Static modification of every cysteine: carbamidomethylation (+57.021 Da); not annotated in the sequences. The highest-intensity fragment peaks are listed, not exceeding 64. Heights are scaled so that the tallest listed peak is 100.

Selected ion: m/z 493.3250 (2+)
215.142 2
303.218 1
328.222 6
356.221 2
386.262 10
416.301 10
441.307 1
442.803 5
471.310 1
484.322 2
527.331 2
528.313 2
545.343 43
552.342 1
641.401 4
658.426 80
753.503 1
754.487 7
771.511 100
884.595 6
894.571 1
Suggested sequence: TLLLELKR (confidence 0.99)
Molecular formula: C45H84N12O12
Error: +2.3 ppm
Share of listed intensity explained: 99%
Stretches of unproven order: K7-R8
Peak labels: b(2) at 215.142, y(2) at 303.218, b(3) at 328.222, LLE internal at 356.221, y(6)(2+) at 386.262, y(3) at 416.301, b(4) at 441.307, y(7)(2+) at 442.803, p-H2O(2+) at 484.322, y(4)-H2O at 527.331, y(4)-NH3 at 528.313, y(4) at 545.343, b(5)-H2O at 552.342, y(5)-NH3 at 641.401, y(5) at 658.426, y(6)-H2O at 753.503, y(6)-NH3 at 754.487, y(6) at 771.511, y(7) at 884.595

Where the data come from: Proteins were cut into peptides with trypsin. Mass spectrometer: timsTOF Pro.